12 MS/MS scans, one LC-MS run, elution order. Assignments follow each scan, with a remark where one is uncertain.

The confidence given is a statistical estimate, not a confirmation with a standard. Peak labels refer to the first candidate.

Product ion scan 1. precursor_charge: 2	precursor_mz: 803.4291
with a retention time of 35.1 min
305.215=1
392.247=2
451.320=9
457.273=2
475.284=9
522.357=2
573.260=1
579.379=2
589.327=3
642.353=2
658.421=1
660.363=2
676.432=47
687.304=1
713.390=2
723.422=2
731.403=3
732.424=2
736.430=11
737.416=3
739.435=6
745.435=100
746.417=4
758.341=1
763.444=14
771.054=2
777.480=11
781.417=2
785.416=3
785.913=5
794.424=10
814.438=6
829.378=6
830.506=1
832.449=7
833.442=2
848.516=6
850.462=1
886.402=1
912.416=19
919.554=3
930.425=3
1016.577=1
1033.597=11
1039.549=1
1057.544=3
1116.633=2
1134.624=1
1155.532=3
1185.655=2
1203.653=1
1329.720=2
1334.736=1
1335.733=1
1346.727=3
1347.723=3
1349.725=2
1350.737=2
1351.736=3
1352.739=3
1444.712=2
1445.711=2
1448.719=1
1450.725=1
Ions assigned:
- 305.22: intact tag
- 392.25: b1
- 451.32: y1
- 475.28: b2-H3PO4
- 522.36: y2
- 573.26: b2
- 579.38: y3
- 589.33: b3-H3PO4
- 658.42: y4-H2O
- 660.36: b4-H3PO4
- 676.43: y4
- 687.30: b3
- 731.40: b5-H3PO4
- 758.34: b4
- 777.48: y5
- 794.42: precursor-H2O++
- 829.38: b5
- 830.51: y6-H2O
- 832.45: b6-H3PO4
- 848.52: y6
- 912.42: b6-H2O
- 919.55: y7
- 930.43: b6
- 1016.58: y8-NH3
- 1033.60: y8
- 1116.63: y9-H3PO4
- 1155.53: b9
Peptide candidates:
- (+304.21)-ST(+79.97)NAATPGAK(+304.21) (95%)
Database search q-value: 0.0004

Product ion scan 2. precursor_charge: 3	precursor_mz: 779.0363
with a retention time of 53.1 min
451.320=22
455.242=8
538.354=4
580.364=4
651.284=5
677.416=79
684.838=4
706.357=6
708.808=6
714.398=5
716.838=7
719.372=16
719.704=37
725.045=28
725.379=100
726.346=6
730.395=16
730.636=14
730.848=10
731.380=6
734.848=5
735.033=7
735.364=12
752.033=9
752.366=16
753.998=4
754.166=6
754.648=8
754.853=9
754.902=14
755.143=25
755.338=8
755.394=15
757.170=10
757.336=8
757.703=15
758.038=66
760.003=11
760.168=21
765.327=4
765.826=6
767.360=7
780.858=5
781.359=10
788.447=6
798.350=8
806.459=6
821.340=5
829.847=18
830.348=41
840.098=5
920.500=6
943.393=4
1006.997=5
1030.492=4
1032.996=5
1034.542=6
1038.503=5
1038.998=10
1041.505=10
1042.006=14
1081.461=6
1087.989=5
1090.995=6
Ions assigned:
- 451.32: y1
- 455.24: b5-H3PO4++
- 580.36: y2
- 651.28: b7++
- 677.42: y3
- 757.70: precursor-CH4SO+++
- 765.33: b9++
- 765.83: b9++ isotope
- 780.86: b10-H3PO4++
- 781.36: y10-NH3++
- 788.45: y4-H2O
- 806.46: y4
- 821.34: b10-NH3++
- 829.85: b10++
- 920.50: y5
- 1034.54: y6
Peptide candidates:
- (+304.21)-S(+79.97)RESYFM(+15.99)NNEPEK(+304.21) (90%)
- (+304.21)-SRESY(+79.97)FM(+15.99)NNEPEK(+304.21) (5%)

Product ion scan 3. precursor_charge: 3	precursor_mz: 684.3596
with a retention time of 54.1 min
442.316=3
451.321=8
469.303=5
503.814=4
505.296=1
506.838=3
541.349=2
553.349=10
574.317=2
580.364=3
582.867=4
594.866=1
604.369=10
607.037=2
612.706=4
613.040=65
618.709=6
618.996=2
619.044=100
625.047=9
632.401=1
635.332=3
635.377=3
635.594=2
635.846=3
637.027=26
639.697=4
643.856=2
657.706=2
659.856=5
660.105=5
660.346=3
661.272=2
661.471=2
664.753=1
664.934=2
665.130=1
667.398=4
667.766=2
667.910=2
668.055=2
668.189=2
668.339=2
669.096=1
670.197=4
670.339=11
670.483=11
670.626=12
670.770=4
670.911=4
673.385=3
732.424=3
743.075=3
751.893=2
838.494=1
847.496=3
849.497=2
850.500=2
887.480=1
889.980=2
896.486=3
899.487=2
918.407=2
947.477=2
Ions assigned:
- 442.32: y2++
- 451.32: y1
- 505.30: b2
- 506.84: y3++
- 541.35: y4-H3PO4++
- 574.32: b3-H3PO4
- 673.39: b4-H3PO4
- 751.89: b8-H3PO4++
Peptide candidates:
- (+304.21)-AES(+79.97)VTS(+79.97)EK(+304.21)K(+304.21) (75%)
- (+304.21)-AESVT(+79.97)S(+79.97)EK(+304.21)K(+304.21) (10%)
- (+304.21)-AES(+79.97)VT(+79.97)SEK(+304.21)K(+304.21) (5%)

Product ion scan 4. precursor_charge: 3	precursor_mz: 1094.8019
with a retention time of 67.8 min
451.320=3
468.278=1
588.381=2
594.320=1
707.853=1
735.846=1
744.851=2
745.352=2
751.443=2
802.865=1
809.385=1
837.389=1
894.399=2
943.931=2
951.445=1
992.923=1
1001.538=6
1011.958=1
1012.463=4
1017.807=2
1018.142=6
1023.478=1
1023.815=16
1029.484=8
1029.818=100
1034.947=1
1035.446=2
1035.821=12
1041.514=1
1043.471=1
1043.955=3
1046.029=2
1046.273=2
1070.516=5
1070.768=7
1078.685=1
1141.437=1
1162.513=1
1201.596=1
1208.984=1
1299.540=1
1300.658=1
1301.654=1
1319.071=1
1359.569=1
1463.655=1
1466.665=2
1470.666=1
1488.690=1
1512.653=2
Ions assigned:
- 451.32: y1
- 468.28: b1
- 588.38: y2
- 594.32: b3-H3PO4
- 707.85: b10-H3PO4++
- 735.85: y9-H2O++
- 744.85: y9++
- 745.35: y9++ isotope
- 751.44: y3
- 951.45: b6-H3PO4
- 1001.54: y5
- 1011.96: y14-H3PO4++
- 1141.44: b16++
- 1162.51: b7
- 1201.60: b8-H3PO4
- 1300.66: b9-H3PO4
- 1301.65: b9-H3PO4 isotope
- 1488.69: y9
Peptide candidates:
- (+304.21)-YGS(+79.97)NENLHVNS(+79.97)DEENDSYYHK(+304.21) (90%)
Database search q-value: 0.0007

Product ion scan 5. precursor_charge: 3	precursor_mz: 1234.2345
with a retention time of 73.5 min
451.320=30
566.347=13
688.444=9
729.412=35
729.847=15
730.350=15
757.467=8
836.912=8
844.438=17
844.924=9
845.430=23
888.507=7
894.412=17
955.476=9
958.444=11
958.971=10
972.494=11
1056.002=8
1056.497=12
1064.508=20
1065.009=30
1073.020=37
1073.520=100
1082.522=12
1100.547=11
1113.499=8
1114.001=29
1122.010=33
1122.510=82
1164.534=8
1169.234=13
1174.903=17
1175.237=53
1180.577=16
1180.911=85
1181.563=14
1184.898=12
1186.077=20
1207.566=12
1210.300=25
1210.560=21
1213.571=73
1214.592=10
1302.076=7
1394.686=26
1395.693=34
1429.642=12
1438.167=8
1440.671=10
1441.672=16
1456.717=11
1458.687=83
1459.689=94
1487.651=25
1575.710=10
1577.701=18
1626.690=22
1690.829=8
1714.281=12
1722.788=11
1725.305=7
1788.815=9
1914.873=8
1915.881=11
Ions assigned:
- 451.32: y1
- 566.35: y2
- 688.44: b3
- 729.41: y3
- 729.85: y9++
- 730.35: y9++ isotope
- 757.47: b4-H2O
- 844.44: y4
- 844.92: b12-H3PO4++
- 888.51: b5-H2O
- 955.48: y5-NH3
- 972.49: y5
- 1073.02: b16-H3PO4++
- 1100.55: y6
- 1113.50: b16-NH3++
- 1122.01: b16++
- 1122.51: b16++ isotope
- 1214.59: y7
- 1394.69: y9-CH4SO
- 1395.69: y9-CH4SO isotope
- 1440.67: y9-H2O
- 1441.67: y9-NH3
- 1458.69: y9
- 1459.69: y9 isotope
- 1914.87: y13
- 1915.88: y13 isotope
Peptide candidates:
- (+304.21)-RINSMNNLQS(+79.97)EDLNNDPM(+15.99)NQQDYDK(+304.21) (60%)
- (+304.21)-RINS(+79.97)MNNLQSEDLNNDPM(+15.99)NQQDYDK(+304.21) (30%)

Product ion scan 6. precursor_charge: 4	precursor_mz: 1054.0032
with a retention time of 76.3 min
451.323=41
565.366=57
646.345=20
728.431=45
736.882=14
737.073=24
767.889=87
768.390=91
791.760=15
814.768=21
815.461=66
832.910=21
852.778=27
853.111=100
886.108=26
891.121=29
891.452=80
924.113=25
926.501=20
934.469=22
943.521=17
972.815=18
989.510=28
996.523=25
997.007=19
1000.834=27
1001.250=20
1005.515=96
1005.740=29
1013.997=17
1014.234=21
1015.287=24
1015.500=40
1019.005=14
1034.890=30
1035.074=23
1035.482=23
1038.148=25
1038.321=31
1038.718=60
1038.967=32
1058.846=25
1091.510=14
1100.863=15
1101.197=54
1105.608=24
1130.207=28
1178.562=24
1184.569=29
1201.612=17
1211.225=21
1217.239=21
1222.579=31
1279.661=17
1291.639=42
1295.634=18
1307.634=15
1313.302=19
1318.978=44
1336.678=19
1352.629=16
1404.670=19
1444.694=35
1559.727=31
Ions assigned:
- 451.32: y1
- 565.37: y2
- 646.35: b8++
- 728.43: y3
- 737.07: b13+++
- 767.89: b10++
- 768.39: b10++ isotope
- 815.46: y4
- 926.50: y5-NH3
- 943.52: y5
- 1201.61: y7
- 1444.69: y9
- 1559.73: y10
Peptide candidates:
- (+304.21)-NTMNQRLEQDELK(+304.21)YS(+79.97)DDENEEQSYNK(+304.21) (75%)
- (+304.21)-NTMNQRLEQDELK(+304.21)Y(+79.97)SDDENEEQSYNK(+304.21) (10%)

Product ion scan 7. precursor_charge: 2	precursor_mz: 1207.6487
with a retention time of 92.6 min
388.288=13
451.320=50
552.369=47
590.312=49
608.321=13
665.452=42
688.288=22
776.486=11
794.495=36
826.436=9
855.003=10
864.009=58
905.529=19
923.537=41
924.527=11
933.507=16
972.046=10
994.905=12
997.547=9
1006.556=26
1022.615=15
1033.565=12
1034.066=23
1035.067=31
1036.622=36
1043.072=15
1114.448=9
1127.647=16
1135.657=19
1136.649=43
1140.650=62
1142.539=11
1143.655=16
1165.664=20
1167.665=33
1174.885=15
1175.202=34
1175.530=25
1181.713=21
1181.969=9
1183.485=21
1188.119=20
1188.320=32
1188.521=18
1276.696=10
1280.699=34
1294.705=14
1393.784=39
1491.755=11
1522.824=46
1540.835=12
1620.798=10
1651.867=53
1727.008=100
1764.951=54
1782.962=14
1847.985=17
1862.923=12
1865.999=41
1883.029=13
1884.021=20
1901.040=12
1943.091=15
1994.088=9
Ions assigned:
- 451.32: y1
- 552.37: y2
- 590.31: b3-H3PO4
- 665.45: y3
- 688.29: b3
- 776.49: y4-H2O
- 794.50: y4
- 826.44: b9-H3PO4++
- 855.00: y9-H2O++
- 864.01: y9++
- 905.53: y5-H2O
- 923.54: y5
- 933.51: b11-H3PO4++
- 972.05: y11++
- 1022.62: b4-H3PO4
- 1036.62: y6
- 1165.66: y7
- 1276.70: y8-H2O
- 1280.70: b6-H3PO4
- 1294.71: y8
- 1393.78: b7-H3PO4
- 1491.76: b7
- 1522.82: b8-H3PO4
- 1620.80: b8
- 1651.87: b9-H3PO4
- 1727.01: y9
- 1764.95: b10-H3PO4
- 1862.92: b10
- 1866.00: b11-H3PO4
- 1943.09: y11
Peptide candidates:
- (+304.21)-S(+79.97)TDK(+304.21)EEIEELTK(+304.21) (98%)
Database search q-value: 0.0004

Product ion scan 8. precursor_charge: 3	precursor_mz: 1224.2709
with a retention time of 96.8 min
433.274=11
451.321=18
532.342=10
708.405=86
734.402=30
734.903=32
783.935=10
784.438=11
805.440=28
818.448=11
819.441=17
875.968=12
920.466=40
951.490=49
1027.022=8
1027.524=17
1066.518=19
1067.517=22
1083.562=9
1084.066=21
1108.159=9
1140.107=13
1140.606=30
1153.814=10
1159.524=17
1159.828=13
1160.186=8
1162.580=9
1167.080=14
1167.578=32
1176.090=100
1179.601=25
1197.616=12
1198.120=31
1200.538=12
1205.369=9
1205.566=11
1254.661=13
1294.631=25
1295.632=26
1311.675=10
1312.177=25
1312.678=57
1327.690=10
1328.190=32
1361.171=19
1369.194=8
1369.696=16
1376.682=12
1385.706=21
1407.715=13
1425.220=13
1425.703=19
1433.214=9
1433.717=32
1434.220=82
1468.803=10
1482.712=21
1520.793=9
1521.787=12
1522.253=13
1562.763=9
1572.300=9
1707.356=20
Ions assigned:
- 433.27: b1
- 451.32: y1
- 532.34: b2
- 708.41: y3
- 734.40: b8++
- 734.90: b8++ isotope
- 783.94: b9++
- 784.44: b9++ isotope
- 805.44: b5
- 818.45: b10-H3PO4++
- 819.44: y4-H2O
- 920.47: b6
- 951.49: y5
- 1027.02: b14-H3PO4++
- 1027.52: b14-H3PO4++ isotope
- 1066.52: y6
- 1067.52: y6 isotope
- 1083.56: b15-H3PO4++
- 1084.07: b15-H3PO4++ isotope
- 1140.11: b16-H3PO4++
- 1140.61: b16-H3PO4++ isotope
- 1162.58: y7-NH3
- 1179.60: y7
- 1197.62: b17-H3PO4++
- 1198.12: b17-H3PO4++ isotope
- 1294.63: y8
- 1295.63: y8 isotope
- 1311.68: b19-H3PO4++
- 1312.18: b19-H3PO4++ isotope
- 1312.68: b19-H3PO4++ 2nd isotope
- 1407.72: y9
- 1433.21: b21-H3PO4++
- 1520.79: y10
- 1521.79: y10 isotope
Peptide candidates:
- (+304.21)-QVSADDK(+304.21)DVS(+79.97)NSSELLDLDNEPC(+57.02)K(+304.21) (80%)
- (+304.21)-QVSADDK(+304.21)DVSNS(+79.97)SELLDLDNEPC(+57.02)K(+304.21) (10%)
- (+304.21)-QVSADDK(+304.21)DVSNSS(+79.97)ELLDLDNEPC(+57.02)K(+304.21) (10%)

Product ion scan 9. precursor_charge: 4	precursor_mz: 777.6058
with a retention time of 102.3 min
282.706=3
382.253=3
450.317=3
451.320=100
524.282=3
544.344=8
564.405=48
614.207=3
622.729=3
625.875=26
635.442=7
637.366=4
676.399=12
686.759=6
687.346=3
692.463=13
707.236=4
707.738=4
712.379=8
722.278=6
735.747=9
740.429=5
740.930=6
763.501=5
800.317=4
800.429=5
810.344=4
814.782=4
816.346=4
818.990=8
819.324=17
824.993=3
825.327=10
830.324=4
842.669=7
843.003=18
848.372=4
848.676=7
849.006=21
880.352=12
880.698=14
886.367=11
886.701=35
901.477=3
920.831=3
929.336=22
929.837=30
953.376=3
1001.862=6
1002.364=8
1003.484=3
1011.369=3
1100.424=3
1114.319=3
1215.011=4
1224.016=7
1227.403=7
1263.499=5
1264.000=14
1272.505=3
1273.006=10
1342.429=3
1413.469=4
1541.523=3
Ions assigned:
- 282.71: y2++
- 382.25: y5++
- 451.32: y1
- 524.28: internal-PVQAGA
- 544.34: y8++
- 564.41: y2
- 614.21: b9++
- 622.73: b10-H3PO4++
- 625.88: y9++
- 635.44: y3
- 676.40: y10++
- 686.76: b12-H3PO4++
- 692.46: y4
- 707.24: b11++
- 707.74: b11++ isotope
- 722.28: b13-H3PO4++
- 735.75: b12++
- 740.43: y11++
- 740.93: y11++ isotope
- 763.50: y5
- 814.78: b14++
- 880.35: b16-H3PO4++
- 920.83: b16-NH3++
- 929.34: b16++
- 929.84: b16++ isotope
- 1001.86: b17-H2O++
- 1002.36: b17-H2O++ isotope
- 1100.42: b19-NH3++
- 1114.32: b8
- 1227.40: b9
- 1263.50: b23-H2O++
- 1264.00: b23-NH3++
- 1272.51: b23++
- 1342.43: b10
- 1413.47: b11
- 1541.52: b13
Peptide candidates:
- (+42.01)-S(+79.97)DHEMYDNIDAGASQTYPVQAGAIK(+304.21) (60%)
- (+42.01)-SDHEMY(+79.97)DNIDAGASQTYPVQAGAIK(+304.21) (35%)

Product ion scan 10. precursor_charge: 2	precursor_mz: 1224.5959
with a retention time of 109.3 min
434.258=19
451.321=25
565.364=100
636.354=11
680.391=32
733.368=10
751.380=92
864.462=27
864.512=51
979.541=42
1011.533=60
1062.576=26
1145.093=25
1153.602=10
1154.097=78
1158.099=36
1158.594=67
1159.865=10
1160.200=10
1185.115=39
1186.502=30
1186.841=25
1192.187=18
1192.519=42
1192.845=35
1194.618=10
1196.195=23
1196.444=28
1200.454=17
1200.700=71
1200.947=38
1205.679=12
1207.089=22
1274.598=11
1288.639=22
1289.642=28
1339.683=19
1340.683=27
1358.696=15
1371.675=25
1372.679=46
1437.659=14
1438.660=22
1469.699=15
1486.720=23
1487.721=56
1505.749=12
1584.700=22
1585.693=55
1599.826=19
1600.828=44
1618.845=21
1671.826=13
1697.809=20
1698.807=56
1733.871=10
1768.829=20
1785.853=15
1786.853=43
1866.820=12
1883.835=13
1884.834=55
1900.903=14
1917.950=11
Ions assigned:
- 434.26: b1
- 451.32: y1
- 565.36: y2
- 636.35: b3
- 680.39: y3
- 733.37: b4-H2O
- 751.38: b4
- 864.46: b5
- 864.51: y5
- 979.54: y6
- 1011.53: b6
- 1062.58: y7-H3PO4
- 1274.60: y8
- 1288.64: b8
- 1289.64: b8 isotope
- 1339.68: y9-H3PO4
- 1340.68: y9-H3PO4 isotope
- 1371.68: b9-H3PO4
- 1437.66: y9
- 1438.66: y9 isotope
- 1599.83: y11-H3PO4
- 1697.81: y11
- 1785.85: b13-H3PO4
- 1866.82: b13-NH3
- 1883.84: b13
Peptide candidates:
- (+304.21)-ETTDLFYNT(+79.97)DLADNK(+304.21) (99%)
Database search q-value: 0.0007

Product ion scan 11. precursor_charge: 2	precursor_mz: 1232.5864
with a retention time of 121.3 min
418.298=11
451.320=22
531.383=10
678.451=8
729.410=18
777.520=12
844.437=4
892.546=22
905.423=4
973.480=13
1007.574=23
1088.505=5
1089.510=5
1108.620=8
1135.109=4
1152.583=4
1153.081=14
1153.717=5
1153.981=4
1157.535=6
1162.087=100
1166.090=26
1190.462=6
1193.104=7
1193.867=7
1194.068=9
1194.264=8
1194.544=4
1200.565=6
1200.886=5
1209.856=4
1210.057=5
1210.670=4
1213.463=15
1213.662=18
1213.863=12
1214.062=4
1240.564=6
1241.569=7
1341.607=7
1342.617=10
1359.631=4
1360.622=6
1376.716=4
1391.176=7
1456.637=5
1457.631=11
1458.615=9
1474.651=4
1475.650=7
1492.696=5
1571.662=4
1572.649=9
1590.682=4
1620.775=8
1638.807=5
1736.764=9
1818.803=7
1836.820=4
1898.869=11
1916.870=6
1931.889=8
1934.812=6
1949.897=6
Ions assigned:
- 418.30: b1
- 451.32: y1
- 531.38: b2
- 678.45: b3
- 729.41: y3
- 777.52: b4
- 844.44: y4
- 892.55: b5
- 973.48: y5
- 1007.57: b6
- 1088.51: y6
- 1089.51: y6 isotope
- 1108.62: b7
- 1157.54: y7-H3PO4
- 1359.63: y9-H3PO4
- 1360.62: y9-H3PO4 isotope
- 1474.65: y10-H3PO4
- 1475.65: y10-H3PO4 isotope
Peptide candidates:
- (+304.21)-IIFVDDTTS(+79.97)DEDYDK(+304.21) (90%)
- (+304.21)-IIFVDDTT(+79.97)SDEDYDK(+304.21) (10%)
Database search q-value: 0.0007

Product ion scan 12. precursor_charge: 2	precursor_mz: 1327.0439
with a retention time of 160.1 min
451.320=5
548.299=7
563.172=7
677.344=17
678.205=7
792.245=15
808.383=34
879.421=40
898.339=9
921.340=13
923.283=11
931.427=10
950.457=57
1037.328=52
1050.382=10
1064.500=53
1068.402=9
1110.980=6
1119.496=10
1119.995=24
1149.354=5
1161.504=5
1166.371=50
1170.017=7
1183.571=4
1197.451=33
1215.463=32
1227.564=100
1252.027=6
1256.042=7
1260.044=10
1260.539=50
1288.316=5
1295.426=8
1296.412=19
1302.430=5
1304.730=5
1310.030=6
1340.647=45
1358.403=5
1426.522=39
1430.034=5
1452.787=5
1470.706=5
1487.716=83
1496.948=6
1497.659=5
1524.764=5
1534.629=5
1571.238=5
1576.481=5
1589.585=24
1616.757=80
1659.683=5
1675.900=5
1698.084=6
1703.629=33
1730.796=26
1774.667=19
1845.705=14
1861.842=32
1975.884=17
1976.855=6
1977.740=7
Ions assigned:
- 548.30: b2
- 563.17: y4
- 677.34: b3
- 678.21: y5
- 792.25: y6
- 808.38: b4
- 879.42: b5
- 923.28: y7
- 950.46: b6
- 1037.33: y8
- 1064.50: b7
- 1068.40: y9-H3PO4
- 1149.35: y9-NH3
- 1166.37: y9
- 1215.46: y10-H3PO4
- 1227.56: b8
- 1295.43: y10-H2O
- 1296.41: y10-NH3
- 1340.65: b9
- 1426.52: y11
- 1487.72: b10
- 1589.59: y12
- 1616.76: b11
- 1703.63: y13
- 1730.80: b12
- 1774.67: y14
- 1845.71: y15
- 1861.84: b13
- 1975.88: b14
Peptide candidates:
- (+304.21)-NEEMAANYLFENMNDFTS(+79.97)E (80%)
- (+304.21)-NEEMAANYLFENMNDFT(+79.97)SE (20%)

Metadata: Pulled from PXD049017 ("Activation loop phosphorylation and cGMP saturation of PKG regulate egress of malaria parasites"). The sample derives from Plasmodium falciparum 3D7. The study examines how stimulation loop phosphorylation (T695) and cGMP binding regulate the Plasmodium falciparum cGMP-dependent protein kinase PKG during egress. Schizonts from a PKG-GFP control line and rapamycin-treated T695A and T695E mutant lines were synchronised with compound 2, released for 15 minutes, and profiled by TMTpro 18-plex phosphoproteomics. All conditions are mixed in each run. Conditions of this sample: strain: 3D7; material: schizonts; treatment: compound 2 for 2 h then washout for 15 min; extract: phosphopeptides (SMOAC TiO2 and Fe-NTA), high pH reversed-phase fraction; tmt mix: PKG-GFP control, pkg T695A and pkg T695E lines (rapamycin treated), 3 biological x 2 technical replicates; fraction: 4. Proteins were proteolysed with trypsin. The instrument was Orbitrap Eclipse, and the fragmentation method was CID.